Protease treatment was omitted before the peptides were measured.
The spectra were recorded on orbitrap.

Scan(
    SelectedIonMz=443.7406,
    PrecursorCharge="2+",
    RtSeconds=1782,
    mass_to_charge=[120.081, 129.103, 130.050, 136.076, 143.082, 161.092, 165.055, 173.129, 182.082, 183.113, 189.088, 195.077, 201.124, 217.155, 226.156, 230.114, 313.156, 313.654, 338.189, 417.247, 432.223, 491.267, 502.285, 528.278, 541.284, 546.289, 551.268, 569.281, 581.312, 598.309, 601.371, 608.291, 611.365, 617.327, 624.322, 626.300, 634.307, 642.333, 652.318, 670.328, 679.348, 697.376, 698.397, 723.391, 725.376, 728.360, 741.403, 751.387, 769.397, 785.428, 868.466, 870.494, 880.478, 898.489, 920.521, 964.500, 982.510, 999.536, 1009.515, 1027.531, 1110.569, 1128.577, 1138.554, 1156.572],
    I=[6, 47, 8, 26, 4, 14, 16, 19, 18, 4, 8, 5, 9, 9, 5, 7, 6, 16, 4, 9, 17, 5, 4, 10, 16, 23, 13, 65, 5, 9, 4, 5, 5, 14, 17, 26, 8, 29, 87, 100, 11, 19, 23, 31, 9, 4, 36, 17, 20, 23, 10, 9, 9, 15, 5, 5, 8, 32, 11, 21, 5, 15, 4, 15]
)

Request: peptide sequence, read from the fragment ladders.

The precursor is at m/z 443.7406, its charge is 2+, and its neutral mass is 885.467 Da.

y ladder from the C-terminus, baseline water + proton = 19.018:
y2 217.155: +198.137 = maybe V + V
y 611.365: +394.210 = a gap, left open
y 698.397: +87.032 = S
y 785.428: +87.031 = S
From the final y ion to the full peptide (MH+): 101.05 = T

b series, N-terminal residue first, counted from a proton (1.007):
b2 189.088: +188.081 = a gap (could be G + M, or S + T, in either order)
b4 432.223: +243.135 = a gap (could be D + K, or R + S, in either order)
b5 569.281: +137.058 = H
b6 670.328: +101.047 = T
b7 769.397: +99.069 = V
Whole peptide (MH+, less water) minus the last b ion: 99.07 = V

Joining the ladders at b 432.223 and y 611.365: 156.11 = R

Sequence matched: TSSRHTVV (theoretical mass 885.467 Da).

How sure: almost certain, 99%
Fragment annotation: y2 = 217.155 | y5 = 611.365 | y6 = 698.397 | y7 = 785.428 | b2 = 189.088 | b4 = 432.223 | b5 = 569.281 | b6 = 670.328 | b7 = 769.397 | b5-H2O = 551.268 | b6-H2O = 652.318 | b7-H2O = 751.387 | a2 = 161.092 | a5 = 541.284 | a6 = 642.333 | a7 = 741.403